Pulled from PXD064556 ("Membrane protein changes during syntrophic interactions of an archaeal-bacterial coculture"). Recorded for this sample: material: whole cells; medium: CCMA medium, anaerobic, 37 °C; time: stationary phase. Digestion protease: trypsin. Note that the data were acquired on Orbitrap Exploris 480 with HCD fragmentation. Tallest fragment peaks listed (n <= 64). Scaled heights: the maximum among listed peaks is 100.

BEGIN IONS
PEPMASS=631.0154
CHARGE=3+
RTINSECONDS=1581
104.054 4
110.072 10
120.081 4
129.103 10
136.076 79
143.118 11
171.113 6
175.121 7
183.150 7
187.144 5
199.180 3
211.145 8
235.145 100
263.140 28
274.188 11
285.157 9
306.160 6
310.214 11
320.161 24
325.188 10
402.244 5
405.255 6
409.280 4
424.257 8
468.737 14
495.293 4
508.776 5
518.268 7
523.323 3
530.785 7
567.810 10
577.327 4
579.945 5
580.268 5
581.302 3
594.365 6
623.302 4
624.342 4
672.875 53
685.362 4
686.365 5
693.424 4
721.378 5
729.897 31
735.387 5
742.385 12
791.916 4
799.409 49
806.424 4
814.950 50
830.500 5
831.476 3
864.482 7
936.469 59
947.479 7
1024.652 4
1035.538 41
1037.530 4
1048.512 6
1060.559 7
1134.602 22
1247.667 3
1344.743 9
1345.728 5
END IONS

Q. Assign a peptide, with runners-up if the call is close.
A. YVGINPIVVHGGGPEINR
ID confidence: confident, 99%

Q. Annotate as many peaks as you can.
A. 235.15 = a2, 136.08 = imm Y, 936.47 = y9, 672.88 = y13^2+, 814.95 = y16^2+, 799.41 = y8, 1035.54 = y10, 729.90 = y14^2+, 263.14 = b2, 320.16 = b3, 1134.60 = y11, 468.74 = y9^2+, 742.39 = y7, 143.12 = internal GI-28, 310.21 = internal PIV, 567.81 = y11^2+, 325.19 = internal INP, 110.07 = imm H, 1344.74 = y13, 285.16 = internal GIN, 424.26 = internal NPIV, 211.15 = internal PI, 183.15 = internal PI-28, 175.12 = y1, 864.48 = y17^2+, 518.27 = y10^2+, 306.16 = y5-17^2+, 171.11 = internal GI, 721.38 = y14-17^2+, 402.24 = y3, 409.28 = internal PIVV, 685.36 = y6, 624.34 = y12^2+

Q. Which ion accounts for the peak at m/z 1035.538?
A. m/z 1035.538, ion y10, the last 10 residues (VHGGGPEINR), charge 1+.